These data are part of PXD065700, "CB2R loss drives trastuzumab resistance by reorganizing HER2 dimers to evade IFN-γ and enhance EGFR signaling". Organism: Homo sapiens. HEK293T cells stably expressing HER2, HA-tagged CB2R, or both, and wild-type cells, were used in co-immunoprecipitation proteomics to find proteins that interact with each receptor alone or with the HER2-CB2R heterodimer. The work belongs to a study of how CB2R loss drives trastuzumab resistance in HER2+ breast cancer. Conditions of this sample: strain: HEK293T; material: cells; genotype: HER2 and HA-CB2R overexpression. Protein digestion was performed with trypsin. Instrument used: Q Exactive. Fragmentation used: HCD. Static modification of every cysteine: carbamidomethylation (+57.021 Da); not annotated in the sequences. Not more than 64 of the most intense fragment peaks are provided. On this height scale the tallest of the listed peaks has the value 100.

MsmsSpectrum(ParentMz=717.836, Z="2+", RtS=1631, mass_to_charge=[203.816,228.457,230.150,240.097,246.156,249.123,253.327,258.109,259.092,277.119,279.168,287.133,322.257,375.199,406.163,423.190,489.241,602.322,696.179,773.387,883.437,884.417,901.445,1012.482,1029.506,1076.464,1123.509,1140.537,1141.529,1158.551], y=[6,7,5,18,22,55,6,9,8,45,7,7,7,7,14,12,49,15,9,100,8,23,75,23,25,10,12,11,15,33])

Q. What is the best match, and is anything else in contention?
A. FEEQQGNINEAR
P(correct): 0.99

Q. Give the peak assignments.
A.
internal-EQ-H2O 240.097
y2 246.156
a2 249.123
internal-EQ 258.109
internal-EE 259.092
b2 277.119
y3 375.199
b3 406.163
y4 489.241
y5 602.322
y7 773.387
y8-H2O 883.437
y8-NH3 884.417
y8 901.445
y9-NH3 1012.482
y9 1029.506
y10-H2O 1140.537
y10-NH3 1141.529
y10 1158.551

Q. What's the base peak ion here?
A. m/z 773.387: y7, the last 7 residues (GNINEAR), charge 1+.

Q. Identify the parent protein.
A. Pre-mRNA-processing factor 39 (PRPF39, Q86UA1), residues 430 to 441.